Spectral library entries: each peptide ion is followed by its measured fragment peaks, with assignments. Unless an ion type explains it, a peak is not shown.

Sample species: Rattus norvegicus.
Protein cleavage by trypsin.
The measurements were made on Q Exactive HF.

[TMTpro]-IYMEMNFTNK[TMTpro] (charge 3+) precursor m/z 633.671
120.081 <51> [immonium F],
136.076 <5> [immonium Y],
234.124 <5> [internal-NF-CO],
246.091 <7> [internal-MN],
261.090 <4> [internal-ME],
262.118 <3> [internal-NF],
305.214 <17> [whole tag],
390.304 <10> [a1],
418.298 <34> [b1],
451.320 <31> [y1],
548.336 <8> [y2-NH3],
553.366 <3> [a2],
565.363 <46> [y2],
581.362 <54> [b2],
649.384 <4> [y3-NH3],
666.410 <41> [y3],
684.407 <6> [a3],
712.402 <47> [b3],
795.468 <2> [y4-H2O],
813.453 <8> [a4],
841.444 <100> [b4],
927.522 <4> [y5],
944.490 <4> [a5],
972.485 <23> [b5],
1058.534 <4> [a6],
1086.528 <21> [b6],
1233.596 <4> [b7]
Confidence in the match: 0.99